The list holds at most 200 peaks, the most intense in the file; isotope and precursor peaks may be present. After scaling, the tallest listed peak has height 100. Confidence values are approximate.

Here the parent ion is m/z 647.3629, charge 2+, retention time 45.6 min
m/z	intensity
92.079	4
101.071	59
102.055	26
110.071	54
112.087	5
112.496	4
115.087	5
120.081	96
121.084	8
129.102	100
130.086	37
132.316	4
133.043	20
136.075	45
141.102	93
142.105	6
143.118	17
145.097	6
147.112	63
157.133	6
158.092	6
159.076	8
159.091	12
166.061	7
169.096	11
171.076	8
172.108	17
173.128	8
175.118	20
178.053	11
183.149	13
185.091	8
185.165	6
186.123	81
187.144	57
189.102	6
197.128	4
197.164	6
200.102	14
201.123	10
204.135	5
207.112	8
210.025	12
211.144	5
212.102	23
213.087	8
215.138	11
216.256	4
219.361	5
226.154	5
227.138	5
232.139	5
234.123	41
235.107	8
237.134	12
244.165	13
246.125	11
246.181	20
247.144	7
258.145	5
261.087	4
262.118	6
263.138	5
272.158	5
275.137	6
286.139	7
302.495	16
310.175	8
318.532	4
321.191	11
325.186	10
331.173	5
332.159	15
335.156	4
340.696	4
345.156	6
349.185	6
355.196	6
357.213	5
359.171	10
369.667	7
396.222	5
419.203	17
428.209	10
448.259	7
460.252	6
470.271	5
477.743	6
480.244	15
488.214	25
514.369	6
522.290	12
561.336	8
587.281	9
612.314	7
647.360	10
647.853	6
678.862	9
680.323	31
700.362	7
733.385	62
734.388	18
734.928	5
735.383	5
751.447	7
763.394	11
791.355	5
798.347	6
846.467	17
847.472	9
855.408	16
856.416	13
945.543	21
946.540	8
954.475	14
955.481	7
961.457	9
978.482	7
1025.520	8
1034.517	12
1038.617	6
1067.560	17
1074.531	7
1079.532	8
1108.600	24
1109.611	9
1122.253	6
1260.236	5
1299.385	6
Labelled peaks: 147.11 -> y1 +K, 246.18 -> y2 +V, 522.29 -> y4 +FE, 733.39 -> y6 +PN, 846.47 -> y7 +L, 945.54 -> y8 +V, 1108.60 -> y9 +Y, 186.12 -> b1 +[+57.0215]-K, 349.19 -> b2 +Y, 448.26 -> b3 +V, 561.34 -> b4 +L, 460.25 -> b7 2+ +PNF, 129.10 -> y1-H2O, 130.09 -> y1-NH3, 357.21 -> y3-H2O, 331.17 -> b2-H2O, 332.16 -> b2-NH3, 321.19 -> a2, 647.36 -> parent 2+, 325.19 -> internal LPN, 359.17 -> internal PNF, 488.21 -> internal PNFE, 587.28 -> internal PNFEV, 102.06 -> E immonium, 120.08 -> F immonium, 136.08 -> Y immonium, 121.08 -> F immonium isotope, 734.39 -> y6 isotope, 847.47 -> y7 isotope, 946.54 -> y8 isotope, 1109.61 -> y9 isotope
Peptide call: [+57.0215]-KYVLPNFEVK
ID confidence: 70%
Competing matches: K[+57.0215]YVLPNFEVK (20%)
The doubt is over which residue is modified.

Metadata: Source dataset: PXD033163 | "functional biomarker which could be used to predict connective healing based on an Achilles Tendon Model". Sample from Homo sapiens. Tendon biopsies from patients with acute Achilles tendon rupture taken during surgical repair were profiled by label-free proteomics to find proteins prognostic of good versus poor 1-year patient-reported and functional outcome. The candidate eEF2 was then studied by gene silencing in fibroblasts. The sample: material: Achilles tendon biopsy; clinical group: acute Achilles tendon rupture; method: C18 nanoLC, Q Exactive HF, data-dependent HCD. Digestion of the proteins employed trypsin. The peptide ions were fragmented by HCD.